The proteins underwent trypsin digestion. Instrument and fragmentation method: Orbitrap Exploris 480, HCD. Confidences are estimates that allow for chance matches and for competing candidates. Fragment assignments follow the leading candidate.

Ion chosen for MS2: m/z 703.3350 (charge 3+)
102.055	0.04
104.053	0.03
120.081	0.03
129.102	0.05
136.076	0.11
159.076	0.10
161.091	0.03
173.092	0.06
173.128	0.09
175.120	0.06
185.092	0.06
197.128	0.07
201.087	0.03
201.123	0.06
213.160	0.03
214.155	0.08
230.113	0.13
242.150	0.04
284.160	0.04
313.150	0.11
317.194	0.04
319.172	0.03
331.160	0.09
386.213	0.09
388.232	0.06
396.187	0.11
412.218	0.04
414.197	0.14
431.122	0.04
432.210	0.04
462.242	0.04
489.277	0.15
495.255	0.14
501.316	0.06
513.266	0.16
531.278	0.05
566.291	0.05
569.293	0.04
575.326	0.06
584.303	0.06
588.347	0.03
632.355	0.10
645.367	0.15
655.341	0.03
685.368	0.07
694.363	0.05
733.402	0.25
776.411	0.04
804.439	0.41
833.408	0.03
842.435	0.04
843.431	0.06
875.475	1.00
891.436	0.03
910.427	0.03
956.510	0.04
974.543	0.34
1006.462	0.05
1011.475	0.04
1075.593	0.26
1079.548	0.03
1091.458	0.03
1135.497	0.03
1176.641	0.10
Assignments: 175.120 is y1 +R; 319.172 is y3 +GS; 489.277 is y5 +GL; 588.347 is y6 +V; 645.367 is y7 +G; 776.411 is y8 +M; 891.436 is y9 +D; 1006.462 is y10 +D; 1135.497 is y11 +E; 242.150 is b2 +QL; 214.155 is a2; 102.055 is Imm-E; 104.053 is Imm-M; 136.076 is Imm-Y
Top hit: QLPKDDIYEDDMGVGLGSR, 90%
Precursor mass error: -2.9 ppm
Intensity explained: 15%
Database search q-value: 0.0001
Measured neutral mass: 2106.983 Da
Residues whose order the peaks leave open: Q1-L2, P3-Y8, G15-L16, G17-S18
Another precursor seems to contribute: TGATTVAATMIAAAR/2 at m/z 703.37, with 159.076 is b2; 230.113 is b3; 317.194 is y3; 331.160 is b4; 388.232 is y4; 432.210 is b5; 501.316 is y5; 531.278 is b6; 632.355 is y6; 733.402 is y7; 804.439 is y8; 875.475 is y9; 974.543 is y10; 1075.593 is y11; 1176.641 is y12